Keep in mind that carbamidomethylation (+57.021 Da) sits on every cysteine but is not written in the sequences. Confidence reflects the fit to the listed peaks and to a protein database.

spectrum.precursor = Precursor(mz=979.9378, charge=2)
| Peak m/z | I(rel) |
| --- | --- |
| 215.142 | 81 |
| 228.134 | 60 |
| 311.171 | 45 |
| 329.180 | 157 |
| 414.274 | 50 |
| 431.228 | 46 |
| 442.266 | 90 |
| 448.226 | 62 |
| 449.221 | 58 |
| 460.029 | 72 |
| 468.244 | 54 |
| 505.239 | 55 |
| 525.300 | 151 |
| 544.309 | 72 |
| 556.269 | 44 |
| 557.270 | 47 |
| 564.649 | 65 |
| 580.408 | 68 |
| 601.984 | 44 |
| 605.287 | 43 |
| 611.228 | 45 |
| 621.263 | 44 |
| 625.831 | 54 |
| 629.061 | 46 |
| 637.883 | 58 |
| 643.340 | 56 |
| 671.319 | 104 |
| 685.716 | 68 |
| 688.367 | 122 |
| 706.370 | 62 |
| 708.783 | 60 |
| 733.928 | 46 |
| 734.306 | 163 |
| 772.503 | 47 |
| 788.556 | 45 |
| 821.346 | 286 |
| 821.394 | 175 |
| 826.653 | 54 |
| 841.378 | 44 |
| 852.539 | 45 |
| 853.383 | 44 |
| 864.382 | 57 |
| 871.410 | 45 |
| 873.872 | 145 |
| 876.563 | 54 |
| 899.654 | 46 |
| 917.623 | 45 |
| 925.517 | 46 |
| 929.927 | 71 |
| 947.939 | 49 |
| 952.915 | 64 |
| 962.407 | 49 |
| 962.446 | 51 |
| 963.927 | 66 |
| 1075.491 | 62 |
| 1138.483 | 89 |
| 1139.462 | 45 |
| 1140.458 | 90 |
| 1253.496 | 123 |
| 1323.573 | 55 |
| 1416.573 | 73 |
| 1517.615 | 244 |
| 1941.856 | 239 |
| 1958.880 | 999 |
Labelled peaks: 448.226 y4, 505.239 y5, 734.306 y7, 821.346 y8, 1138.483 y11, 1253.496 y12, 1416.573 y13, 708.783 y13²⁺, 1517.615 y14, 215.142 b2, 329.180 b3, 442.266 b4, 706.370 b6, 821.394 b7, 556.269 y6-CH4SO, 864.382 y16-NH3²⁺, 311.171 b3-H2O, 525.300 b5-H2O, 688.367 b6-H2O, 947.939 precursor-CH4SO²⁺, 1958.880 precursor
Top hit: TLNLTYDGM[+15.9949]LSNDGGM[+15.9949]PK (confidence 99%)
PTMs: oxidation on M9 and oxidation on M16 | Formula: C81H131N21O31S2 | Monoisotopic mass: 1957.8761 Da | Mass error: -7.7 ppm | Explained intensity: 55% | Bonds covered: 10 of 17 | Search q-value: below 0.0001 | From protein: MAGE domain-containing protein (LOC508073, G3MYS0) | Position in protein: 192-209

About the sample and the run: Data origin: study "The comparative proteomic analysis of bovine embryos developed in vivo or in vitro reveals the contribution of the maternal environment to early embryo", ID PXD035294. Source organism: Bos taurus. The sample: material: pool of 4 embryos; time: 8-12 cell stage. For digestion, trypsin was used. For these measurements the instrument was timsTOF.